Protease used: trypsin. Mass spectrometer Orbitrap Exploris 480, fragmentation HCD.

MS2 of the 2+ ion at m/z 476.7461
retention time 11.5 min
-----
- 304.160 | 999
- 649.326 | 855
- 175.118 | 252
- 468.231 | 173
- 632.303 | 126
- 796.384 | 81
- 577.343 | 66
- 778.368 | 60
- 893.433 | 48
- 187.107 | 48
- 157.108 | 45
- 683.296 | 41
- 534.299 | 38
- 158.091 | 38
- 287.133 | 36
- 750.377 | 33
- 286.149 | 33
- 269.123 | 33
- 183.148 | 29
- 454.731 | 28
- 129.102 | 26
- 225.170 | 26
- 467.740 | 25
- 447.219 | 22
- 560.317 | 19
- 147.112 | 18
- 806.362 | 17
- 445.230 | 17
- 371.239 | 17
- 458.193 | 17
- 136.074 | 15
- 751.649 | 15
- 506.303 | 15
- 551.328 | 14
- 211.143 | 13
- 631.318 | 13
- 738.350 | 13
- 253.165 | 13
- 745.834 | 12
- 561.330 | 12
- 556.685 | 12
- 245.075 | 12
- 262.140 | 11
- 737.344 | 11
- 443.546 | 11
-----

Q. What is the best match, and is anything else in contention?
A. RLTYDER, 99%

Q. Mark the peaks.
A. {"136.074": "Y immonium", "157.108": "y1-H2O", "158.091": "y1-NH3", "175.118": "y1", "245.075": "int DE", "253.165": "b2-NH3", "286.149": "y2-H2O", "287.133": "y2-NH3", "304.160": "y2", "371.239": "b3", "467.740": "precursor-H2O 2+", "468.231": "precursor-NH3 2+", "506.303": "a4", "534.299": "b4", "631.318": "b5-H2O", "632.303": "b5-NH3", "649.326": "b5", "683.296": "y5", "750.377": "a6", "778.368": "b6", "796.384": "y6"}

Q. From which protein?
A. Large ribosomal subunit protein uL18 (rpl-5, P49405), residues 268 to 274.

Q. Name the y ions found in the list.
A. y1, y2, y5 and y6.

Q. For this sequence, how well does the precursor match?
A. Calculated m/z: 476.7460; error: +0.3 ppm.